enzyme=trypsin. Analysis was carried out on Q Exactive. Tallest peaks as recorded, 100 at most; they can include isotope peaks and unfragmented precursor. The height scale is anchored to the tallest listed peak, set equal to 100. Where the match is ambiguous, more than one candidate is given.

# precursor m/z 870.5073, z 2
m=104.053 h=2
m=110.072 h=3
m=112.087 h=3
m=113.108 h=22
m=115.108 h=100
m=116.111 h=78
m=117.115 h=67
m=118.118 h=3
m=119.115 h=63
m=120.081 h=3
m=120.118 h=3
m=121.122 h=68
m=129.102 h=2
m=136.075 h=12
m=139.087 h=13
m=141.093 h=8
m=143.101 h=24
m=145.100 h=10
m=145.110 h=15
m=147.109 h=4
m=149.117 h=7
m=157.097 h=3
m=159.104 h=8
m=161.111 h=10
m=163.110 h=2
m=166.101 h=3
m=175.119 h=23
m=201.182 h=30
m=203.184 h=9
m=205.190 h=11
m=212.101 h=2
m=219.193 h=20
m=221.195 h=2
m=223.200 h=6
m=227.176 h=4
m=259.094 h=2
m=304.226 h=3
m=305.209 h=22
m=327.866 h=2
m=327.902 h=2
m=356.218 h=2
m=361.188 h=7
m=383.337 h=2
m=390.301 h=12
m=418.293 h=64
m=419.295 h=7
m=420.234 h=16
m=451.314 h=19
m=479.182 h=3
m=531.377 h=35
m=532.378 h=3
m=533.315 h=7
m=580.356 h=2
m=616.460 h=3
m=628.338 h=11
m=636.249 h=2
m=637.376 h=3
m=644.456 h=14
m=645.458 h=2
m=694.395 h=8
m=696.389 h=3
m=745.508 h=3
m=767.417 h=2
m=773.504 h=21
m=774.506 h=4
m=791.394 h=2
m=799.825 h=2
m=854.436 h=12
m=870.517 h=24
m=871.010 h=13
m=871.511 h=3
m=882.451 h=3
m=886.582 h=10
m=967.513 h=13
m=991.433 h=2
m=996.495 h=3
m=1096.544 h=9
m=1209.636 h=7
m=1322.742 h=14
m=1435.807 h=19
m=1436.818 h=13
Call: (itraq8)-ILLELC(cam)GGEK(itraq8), very high
Mods: an iTRAQ 8-plex tag on the N-terminus, carbamidomethylation on C6 and an iTRAQ 8-plex tag on K10; Elemental formula: C63[13C]14H134N18[15N]2O22S; Bond coverage: 9 of 9; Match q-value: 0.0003; Source protein: Annexin (B7U3W3); Residues: 312-321; Taxon: Ctenopharyngodon idella
Peak assignments:
451.314	y1 +K(itraq8)
580.356	y2 +E
637.376	y3 +G
694.395	y4 +G
854.436	y5 +C(cam)
967.513	y6 +L
1096.544	y7 +E
1209.636	y8 +L
418.293	b1 +(itraq8)-I
531.377	b2 +L
644.456	b3 +L
773.504	b4 +E
886.582	b5 +L
390.301	a1
616.460	a3
745.508	a4
227.176	int. LL
305.209	cleaved tag
113.108	reporter
115.108	reporter
116.111	reporter
117.115	reporter
118.118	reporter
119.115	reporter
120.118	reporter
121.122	reporter
419.295	b1+i
532.378	b2+i
645.458	b3+i
774.506	b4+i